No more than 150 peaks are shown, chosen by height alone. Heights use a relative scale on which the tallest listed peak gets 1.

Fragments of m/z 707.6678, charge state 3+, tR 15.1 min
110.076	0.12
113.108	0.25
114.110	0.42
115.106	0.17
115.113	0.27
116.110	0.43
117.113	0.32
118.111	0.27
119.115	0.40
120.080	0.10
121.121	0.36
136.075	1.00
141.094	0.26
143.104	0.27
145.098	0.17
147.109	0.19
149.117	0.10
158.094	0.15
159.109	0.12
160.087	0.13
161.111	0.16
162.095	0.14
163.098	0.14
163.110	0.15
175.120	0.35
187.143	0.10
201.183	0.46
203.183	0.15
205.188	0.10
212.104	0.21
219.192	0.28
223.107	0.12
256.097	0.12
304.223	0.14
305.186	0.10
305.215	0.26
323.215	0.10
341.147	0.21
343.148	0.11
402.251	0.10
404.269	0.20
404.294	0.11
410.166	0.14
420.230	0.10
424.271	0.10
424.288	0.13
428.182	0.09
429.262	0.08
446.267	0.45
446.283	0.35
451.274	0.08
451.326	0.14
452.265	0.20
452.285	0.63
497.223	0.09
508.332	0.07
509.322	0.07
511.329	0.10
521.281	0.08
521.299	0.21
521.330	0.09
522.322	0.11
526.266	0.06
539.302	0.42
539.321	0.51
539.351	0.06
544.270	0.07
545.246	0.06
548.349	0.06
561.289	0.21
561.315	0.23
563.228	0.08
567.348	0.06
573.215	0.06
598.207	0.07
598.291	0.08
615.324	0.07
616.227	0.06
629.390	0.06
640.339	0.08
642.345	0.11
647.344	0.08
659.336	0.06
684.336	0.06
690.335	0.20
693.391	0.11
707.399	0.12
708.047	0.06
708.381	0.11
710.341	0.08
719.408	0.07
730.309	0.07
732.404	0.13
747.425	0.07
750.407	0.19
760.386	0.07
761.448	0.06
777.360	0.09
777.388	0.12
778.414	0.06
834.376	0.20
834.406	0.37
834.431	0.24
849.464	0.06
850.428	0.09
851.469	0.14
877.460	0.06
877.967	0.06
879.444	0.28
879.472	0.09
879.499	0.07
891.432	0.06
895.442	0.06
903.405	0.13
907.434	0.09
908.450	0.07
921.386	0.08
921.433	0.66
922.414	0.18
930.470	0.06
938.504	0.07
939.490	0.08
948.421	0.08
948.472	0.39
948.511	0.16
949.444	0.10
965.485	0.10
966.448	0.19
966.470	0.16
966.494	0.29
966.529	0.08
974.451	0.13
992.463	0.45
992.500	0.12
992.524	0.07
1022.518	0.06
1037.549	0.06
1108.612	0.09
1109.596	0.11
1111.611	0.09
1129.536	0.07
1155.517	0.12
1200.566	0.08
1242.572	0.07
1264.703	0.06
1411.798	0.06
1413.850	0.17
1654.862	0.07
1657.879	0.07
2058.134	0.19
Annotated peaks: 175.120 is y(1), 446.267 is y(4), 561.289 is y(5), 690.335 is y(6), 777.360 is y(7), 834.406 is y(8), 921.433 is y(9), 992.463 is y(10), 1155.517 is y(11), 1242.572 is y(12), 452.285 is b(1), 539.321 is b(2), 693.391 is b(4), 750.407 is b(5), 879.444 is b(6), 966.494 is b(7), 1129.536 is b(8), 1200.566 is b(9), 158.094 is y(1)-NH3, 544.270 is y(5)-NH3, 903.405 is y(9)-H2O, 974.451 is y(10)-H2O, 521.299 is b(2)-H2O, 732.404 is b(5)-H2O, 948.472 is b(7)-H2O, 424.288 is a(1), 212.104 is int PGG, 341.147 is int PGGE, 136.075 is imm. Y, 113.108 is reporter, 114.110 is reporter, 115.106 is reporter, 115.113 is reporter, 116.110 is reporter, 117.113 is reporter, 118.111 is reporter, 119.115 is reporter, 121.121 is reporter
Top hit: (itraq8)-FSPGGESYASGSEDGTIR
Reliability: 99%
Mods: an iTRAQ 8-plex tag on the N-terminus
Monoisotopic mass: 2119.9965 Da
Precursor mass error: -7.0 ppm
Cleavages seen: 14 of 17
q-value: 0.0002
Protein's organism: Arachis hypogaea
Order not shown by the fragments: P3-G4, G15-I17

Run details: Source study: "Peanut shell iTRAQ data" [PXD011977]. Sample: Arachis hypogaea. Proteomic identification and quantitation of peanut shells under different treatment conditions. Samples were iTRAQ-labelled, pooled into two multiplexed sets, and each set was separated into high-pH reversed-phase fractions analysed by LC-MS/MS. Experimental condition: run type: fraction series; material: shell; extract: high-pH reversed-phase peptide fraction; itraq channels: mixed treatment conditions. The proteins underwent trypsin digestion. Data acquired on TripleTOF 5600.